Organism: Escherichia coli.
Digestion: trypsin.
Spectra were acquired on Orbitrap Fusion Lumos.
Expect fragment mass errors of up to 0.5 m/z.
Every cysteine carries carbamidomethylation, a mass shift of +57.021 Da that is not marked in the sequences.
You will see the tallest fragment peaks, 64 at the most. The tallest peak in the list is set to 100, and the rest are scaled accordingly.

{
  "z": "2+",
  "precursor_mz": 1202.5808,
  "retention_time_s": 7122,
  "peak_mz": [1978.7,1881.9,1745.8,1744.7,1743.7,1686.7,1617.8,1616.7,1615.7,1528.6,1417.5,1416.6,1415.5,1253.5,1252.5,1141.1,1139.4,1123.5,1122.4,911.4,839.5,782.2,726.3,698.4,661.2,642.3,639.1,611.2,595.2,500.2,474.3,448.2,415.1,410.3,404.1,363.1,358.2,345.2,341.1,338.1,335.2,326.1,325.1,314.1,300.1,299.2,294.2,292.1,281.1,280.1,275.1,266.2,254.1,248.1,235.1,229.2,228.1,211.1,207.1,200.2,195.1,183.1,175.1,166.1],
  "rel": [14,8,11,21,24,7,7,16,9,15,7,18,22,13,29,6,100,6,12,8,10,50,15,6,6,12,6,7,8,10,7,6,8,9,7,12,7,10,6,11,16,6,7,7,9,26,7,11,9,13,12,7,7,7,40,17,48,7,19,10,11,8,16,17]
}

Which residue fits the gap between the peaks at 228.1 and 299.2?
Here the gap is 71.1, a match for alanine (A) with its residue mass of 71.0.

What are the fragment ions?
y1+ at 175.1; a2+ at 200.2; b2-NH3+ at 211.1; b2+ at 228.1; b3+ at 299.2; y2+ at 338.1; b4-NH3+ at 410.3; y4-NH3+ at 595.2; b6+ at 661.2; y6+ at 782.2; y7+ at 911.4; y9-NH3+ at 1122.4; y9-NH3+ isotope at 1123.5; y9+ at 1139.4; y10+ at 1252.5; y10+ isotope at 1253.5; y11+ at 1415.5; y11+ isotope at 1416.6; y12+ at 1528.6; y13+ at 1615.7; y14+ at 1686.7; y15+ at 1743.7; y15+ isotope at 1744.7

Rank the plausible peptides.
LNAQPHGASLYLPMEGLNCYR
ID confidence: 99%

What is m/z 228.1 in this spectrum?
The ion b2+ gives the peak at m/z 228.1; it corresponds to the first 2 residues (LN), charge 1+.

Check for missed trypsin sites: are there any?
None.

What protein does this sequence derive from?
Aromatic-amino-acid aminotransferase (tyrB, P04693), residues 56 to 76.